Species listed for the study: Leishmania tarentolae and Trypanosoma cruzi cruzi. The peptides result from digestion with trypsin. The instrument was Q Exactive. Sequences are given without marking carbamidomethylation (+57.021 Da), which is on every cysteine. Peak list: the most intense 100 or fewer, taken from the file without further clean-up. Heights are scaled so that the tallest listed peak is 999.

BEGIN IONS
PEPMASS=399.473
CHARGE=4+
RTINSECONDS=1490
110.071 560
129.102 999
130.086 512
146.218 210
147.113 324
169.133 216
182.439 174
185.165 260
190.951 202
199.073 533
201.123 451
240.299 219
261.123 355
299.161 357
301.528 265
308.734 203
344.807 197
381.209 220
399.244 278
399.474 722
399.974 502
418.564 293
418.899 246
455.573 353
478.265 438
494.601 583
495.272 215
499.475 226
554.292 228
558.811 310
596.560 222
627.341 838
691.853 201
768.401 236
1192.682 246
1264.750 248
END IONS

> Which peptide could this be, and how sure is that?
{"IVEHKREPQPYAK": "99%"}

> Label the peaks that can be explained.
129.102 y1-H2O, 627.341 y10++, 399.474 parent++++, 494.601 y12+++, 110.071 imm H, 130.086 y1-NH3, 201.123 y2-NH3, 478.265 y4, 261.123 int(PY), 147.113 y1, 558.811 y9++, 418.564 y10+++, 185.165 a2, 418.899 y10+++ iso1, 381.209 y3, 495.272 b8++, 691.853 y11++

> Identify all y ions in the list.
y1, y3, y4, y9, y10, y11 and y12.

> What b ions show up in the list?
b8.

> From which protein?
Large ribosomal subunit protein uL29m (ECC02_006586, A0A7J6Y124, Trypanosoma cruzi), residues 444 to 456 (other genes whose proteins hold it: 4).

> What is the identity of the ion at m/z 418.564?
The signal at m/z 418.564 corresponds to y10+++, namely the last 10 residues (HKREPQPYAK), charge 3+.